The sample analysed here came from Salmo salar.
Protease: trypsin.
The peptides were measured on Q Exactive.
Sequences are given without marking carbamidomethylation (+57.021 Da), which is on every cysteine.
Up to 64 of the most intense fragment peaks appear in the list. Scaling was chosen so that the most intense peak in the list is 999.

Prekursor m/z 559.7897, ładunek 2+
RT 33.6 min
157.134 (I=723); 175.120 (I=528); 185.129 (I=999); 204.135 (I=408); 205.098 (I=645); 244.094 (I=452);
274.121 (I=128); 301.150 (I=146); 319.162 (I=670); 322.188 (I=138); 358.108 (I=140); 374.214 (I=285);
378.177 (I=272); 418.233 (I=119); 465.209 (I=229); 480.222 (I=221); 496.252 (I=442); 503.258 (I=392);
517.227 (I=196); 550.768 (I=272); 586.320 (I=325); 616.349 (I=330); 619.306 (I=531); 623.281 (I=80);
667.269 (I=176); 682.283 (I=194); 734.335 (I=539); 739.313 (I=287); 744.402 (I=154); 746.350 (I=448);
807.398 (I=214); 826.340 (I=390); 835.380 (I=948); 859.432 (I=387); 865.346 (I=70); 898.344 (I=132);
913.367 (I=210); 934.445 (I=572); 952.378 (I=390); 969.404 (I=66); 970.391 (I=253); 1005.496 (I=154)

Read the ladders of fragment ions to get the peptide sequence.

For precursor m/z 559.7897 and charge 2+: neutral mass 1117.565 Da.

y ions, from the C-terminus, starting at water plus a proton (19.018):
y2 204.135: +185.117 = a gap that may be G + K (this step gives no order)
y3 319.162: +115.027 = a gap consistent with D
y4 418.233: +99.071 = V
y6 619.306: +201.073 = a gap that may be N + S (this step gives no order)
y7 734.335: +115.029 = D
y8 835.380: +101.045 = T
y9 934.445: +99.065 = V
y10 1005.496: +71.051 = A
The whole peptide (MH+) lies 113.08 above the last y ion, matching L/I

That gives LAVTD(201.073 Da)V(115.027 Da)(185.117 Da); these steps do not settle the rest. Any L could be I.

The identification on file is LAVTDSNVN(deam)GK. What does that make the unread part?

The gap of 201.073 is SN, calculated 201.075.
The gap of 115.027 is N(deam), calculated 115.027.
The gap of 185.117 is GK, calculated 185.116.
Its calculated mass is 1117.562 Da, and the precursor gives 1117.565.

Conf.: very high, 99%
Annotated peaks:
a2 157.13
b2 185.13
y2 204.14
y6-H2O++ 301.15
y3 319.16
y4 418.23
y6 619.31
y7 734.34
y8 835.38
y9 934.45
y10 1005.50